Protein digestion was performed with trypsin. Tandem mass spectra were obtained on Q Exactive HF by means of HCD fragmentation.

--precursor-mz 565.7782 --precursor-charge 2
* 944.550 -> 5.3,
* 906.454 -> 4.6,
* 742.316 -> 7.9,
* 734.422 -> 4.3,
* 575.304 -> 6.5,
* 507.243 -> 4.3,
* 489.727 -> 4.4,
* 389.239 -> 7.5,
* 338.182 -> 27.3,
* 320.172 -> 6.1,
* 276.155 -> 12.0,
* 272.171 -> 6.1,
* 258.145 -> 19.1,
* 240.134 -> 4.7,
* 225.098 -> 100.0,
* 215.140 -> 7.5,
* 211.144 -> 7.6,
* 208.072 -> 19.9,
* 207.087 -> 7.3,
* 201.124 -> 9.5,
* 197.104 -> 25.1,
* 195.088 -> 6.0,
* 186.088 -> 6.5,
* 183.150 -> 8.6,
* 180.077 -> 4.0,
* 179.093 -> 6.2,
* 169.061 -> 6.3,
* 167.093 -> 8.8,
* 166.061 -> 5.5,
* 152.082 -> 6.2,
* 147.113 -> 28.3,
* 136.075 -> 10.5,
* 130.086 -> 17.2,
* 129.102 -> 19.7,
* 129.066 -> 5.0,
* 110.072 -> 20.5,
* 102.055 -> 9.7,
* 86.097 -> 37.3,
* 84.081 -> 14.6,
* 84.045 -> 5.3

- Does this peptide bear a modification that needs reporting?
  Yes, the peptide carries dioxidation on W4.

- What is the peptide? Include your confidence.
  {"SHLW(diox)ADIEK": 0.90}

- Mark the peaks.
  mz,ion
84.045,imm(E-H2O)
84.081,imm(K-NH3)
86.097,imm(L/I)
102.055,imm(E)
110.072,imm(H)
129.102,y(1)-H2O+
130.086,y(1)-NH3+
147.113,y(1)+
197.104,a(2)+
207.087,b(2)-H2O+
225.098,b(2)+
258.145,y(2)-H2O+
276.155,y(2)+
320.172,b(3)-H2O+
338.182,b(3)+
389.239,y(3)+
575.304,y(5)+
742.316,b(6)+
906.454,y(7)+

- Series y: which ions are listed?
  y1, y2, y3, y5 and y7.

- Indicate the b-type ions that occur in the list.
  b2, b3 and b6.